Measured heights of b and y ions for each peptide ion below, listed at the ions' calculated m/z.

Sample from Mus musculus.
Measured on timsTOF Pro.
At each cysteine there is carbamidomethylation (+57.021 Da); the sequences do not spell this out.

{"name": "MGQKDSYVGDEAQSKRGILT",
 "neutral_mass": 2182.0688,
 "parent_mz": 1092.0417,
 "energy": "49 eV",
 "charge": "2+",
 "ms2": [[560.250, 89, "b(5)"], [774.483, 62, "y(7)"], [909.413, 100, "b(8)"], [973.579, 77, "y(9)"], [1081.462, 55, "b(10)"]]}

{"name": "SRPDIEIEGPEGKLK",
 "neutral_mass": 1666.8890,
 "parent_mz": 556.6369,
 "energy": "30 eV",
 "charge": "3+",
 "ms2": [[336.208, 30, "y(6) 2+"], [364.719, 41, "y(7) 2+"], [388.292, 30, "y(3)"], [445.313, 24, "y(4)"], [456.220, 30, "b(4)"], [470.740, 40, "b(8) 2+"], [485.782, 35, "y(9) 2+"], [499.251, 58, "b(9) 2+"], [569.304, 15, "b(5)"], [574.356, 26, "y(5)"], [606.845, 32, "y(11) 2+"], [671.409, 29, "y(6)"], [698.347, 100, "b(6)"], [712.885, 11, "y(13) 2+"], [728.430, 49, "y(7)"], [811.431, 44, "b(7)"], [857.473, 37, "y(8)"], [940.473, 27, "b(8)"], [970.557, 27, "y(9)"], [997.495, 12, "b(9)"]]}

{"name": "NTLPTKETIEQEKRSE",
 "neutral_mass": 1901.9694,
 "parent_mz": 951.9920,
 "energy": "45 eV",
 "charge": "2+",
 "ms2": [[391.194, 75, "y(3)"], [519.289, 62, "y(4)"], [648.331, 62, "y(5)"], [655.377, 31, "b(6)"], [776.390, 85, "y(6)"], [784.420, 85, "b(7)"], [885.468, 74, "b(8)"], [905.432, 100, "y(7)"], [998.552, 39, "b(9)"]]}

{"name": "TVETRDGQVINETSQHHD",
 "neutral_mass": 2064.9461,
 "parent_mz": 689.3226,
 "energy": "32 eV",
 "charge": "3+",
 "ms2": [[408.163, 97, "y(3)"], [427.175, 11, "y(7) 2+"], [444.215, 100, "b(8) 2+"], [484.197, 88, "y(8) 2+"], [493.749, 28, "b(9) 2+"], [540.739, 27, "y(9) 2+"], [623.253, 20, "y(5)"], [724.301, 47, "y(6)"], [759.363, 49, "b(7)"], [853.344, 68, "y(7)"], [887.422, 67, "b(8)"], [933.422, 61, "y(16) 2+"], [967.386, 57, "y(8)"], [986.490, 42, "b(9)"], [1080.470, 25, "y(9)"]]}

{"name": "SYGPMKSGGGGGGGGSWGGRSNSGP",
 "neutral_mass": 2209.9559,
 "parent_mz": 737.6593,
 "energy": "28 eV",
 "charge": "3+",
 "ms2": [[374.167, 15, "y(4)"], [459.215, 100, "y(9) 2+"], [461.199, 36, "y(5)"], [502.731, 57, "y(10) 2+"], [518.729, 38, "b(12) 2+"], [531.242, 54, "y(11) 2+"], [536.217, 27, "b(5)"], [547.240, 27, "b(13) 2+"], [559.752, 38, "y(12) 2+"], [575.751, 45, "b(14) 2+"], [645.284, 30, "y(15) 2+"], [647.778, 47, "b(16) 2+"], [674.322, 40, "y(7)"], [730.817, 31, "y(18) 2+"], [731.343, 43, "y(8)"], [740.817, 46, "b(17) 2+"], [769.328, 41, "b(18) 2+"], [808.366, 25, "b(8)"], [838.380, 29, "y(20) 2+"], [865.387, 6, "b(9)"], [917.422, 8, "y(9)"], [976.427, 48, "b(22) 2+"], [980.938, 65, "y(23) 2+"], [1004.454, 18, "y(10)"], [1019.943, 30, "b(23) 2+"], [1048.454, 38, "b(24) 2+"], [1093.473, 15, "b(13)"]]}

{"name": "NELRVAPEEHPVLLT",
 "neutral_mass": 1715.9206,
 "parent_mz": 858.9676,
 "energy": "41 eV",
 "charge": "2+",
 "ms2": [[542.355, 54, "y(5)"], [612.346, 68, "b(5)"], [679.414, 18, "y(6)"], [683.383, 86, "b(6)"], [909.479, 100, "b(8)"], [1034.552, 39, "y(9)"]]}